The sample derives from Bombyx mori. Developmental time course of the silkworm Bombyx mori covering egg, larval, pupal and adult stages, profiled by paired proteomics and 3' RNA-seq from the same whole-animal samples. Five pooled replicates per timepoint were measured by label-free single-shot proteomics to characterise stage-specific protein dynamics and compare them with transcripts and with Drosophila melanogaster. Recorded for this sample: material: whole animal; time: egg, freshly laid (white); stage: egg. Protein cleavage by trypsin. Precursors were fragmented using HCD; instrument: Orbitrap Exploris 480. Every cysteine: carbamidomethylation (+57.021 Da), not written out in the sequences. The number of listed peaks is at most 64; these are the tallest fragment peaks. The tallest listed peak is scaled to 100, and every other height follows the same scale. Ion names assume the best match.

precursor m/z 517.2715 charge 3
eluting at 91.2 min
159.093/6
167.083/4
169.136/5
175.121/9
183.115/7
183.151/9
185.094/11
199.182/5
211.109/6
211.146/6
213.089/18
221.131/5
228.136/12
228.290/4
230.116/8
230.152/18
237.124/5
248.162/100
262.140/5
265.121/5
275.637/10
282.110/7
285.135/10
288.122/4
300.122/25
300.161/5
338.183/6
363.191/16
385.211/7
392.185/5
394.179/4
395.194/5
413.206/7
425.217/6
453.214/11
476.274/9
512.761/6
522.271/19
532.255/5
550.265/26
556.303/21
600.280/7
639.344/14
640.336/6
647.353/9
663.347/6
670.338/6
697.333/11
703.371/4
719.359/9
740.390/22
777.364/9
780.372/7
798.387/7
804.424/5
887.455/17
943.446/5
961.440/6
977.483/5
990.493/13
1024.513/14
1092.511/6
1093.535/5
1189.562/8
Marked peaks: 183.151 a2+, 211.146 b2+, 230.152 y2-H2O+, 248.162 y2+, 282.110 PDS-H2O internal, 300.122 PDS internal, 338.183 SLH internal, 363.191 y3+, 385.211 a4+, 392.185 YLD internal, 395.194 b4-H2O+, 413.206 b4+, 453.214 DSLH internal, 476.274 y4+, 512.761 y8++, 550.265 PDSLH internal, 639.344 y5+, 663.347 b6+, 670.338 y11++, 697.333 PDSLHF internal, 740.390 y6+, 887.455 y7+, 1024.513 y8+
Leading candidate: LPDSLHFTYLDTK
Posterior probability: 0.99
Modifications: none; Elemental formula: C72H108N16O22; Calculated monoisotopic mass: 1548.7824 Da; Cleavages seen: 9 of 12; Protein match: Dolichyl-diphosphooligosaccharide--protein glycosyltransferase subunit 1 (A0A8R1WP08); Residues the ladder does not order: L1-P2, D3-S4, T12-K13